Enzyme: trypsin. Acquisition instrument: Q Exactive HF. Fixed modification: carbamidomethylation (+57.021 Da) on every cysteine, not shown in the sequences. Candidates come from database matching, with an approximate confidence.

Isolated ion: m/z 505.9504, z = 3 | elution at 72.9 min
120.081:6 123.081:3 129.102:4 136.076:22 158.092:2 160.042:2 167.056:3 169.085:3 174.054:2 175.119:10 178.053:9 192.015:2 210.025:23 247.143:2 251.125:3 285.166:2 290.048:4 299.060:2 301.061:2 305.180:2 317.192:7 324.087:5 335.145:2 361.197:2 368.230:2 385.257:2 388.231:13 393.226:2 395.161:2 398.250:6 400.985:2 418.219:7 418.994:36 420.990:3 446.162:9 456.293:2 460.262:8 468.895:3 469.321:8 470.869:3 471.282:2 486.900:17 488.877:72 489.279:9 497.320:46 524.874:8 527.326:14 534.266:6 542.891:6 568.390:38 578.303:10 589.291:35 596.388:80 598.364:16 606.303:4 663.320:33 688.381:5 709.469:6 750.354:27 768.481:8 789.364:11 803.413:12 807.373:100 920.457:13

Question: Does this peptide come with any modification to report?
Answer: Yes, report dioxidation on W10.

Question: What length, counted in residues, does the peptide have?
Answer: The peptide is 14 residues long.

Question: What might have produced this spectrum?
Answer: {"QRLVVLGSGW[Dioxidation]AAAR": 0.90}

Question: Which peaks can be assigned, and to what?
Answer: 158.09 y_1-17, 175.12 y_1, 285.17 b_2, 317.19 y_3, 388.23 y_4, 398.25 b_3, 469.32 a_4, 497.32 b_4, 568.39 a_5, 596.39 b_5, 606.30 y_5, 663.32 y_6, 709.47 b_6, 750.35 y_7, 789.36 y_8-18, 807.37 y_8, 920.46 y_9

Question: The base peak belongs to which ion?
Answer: m/z 807.373: y_8, the last 8 residues (GSGWAAAR), charge 1+.

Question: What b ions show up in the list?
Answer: b2, b3, b4, b5 and b6.

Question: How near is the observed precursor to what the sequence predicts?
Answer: Error in ppm: -1.6 (calculated m/z 505.9512).

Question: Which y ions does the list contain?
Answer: y1, y3, y4, y5, y6, y7, y8 and y9.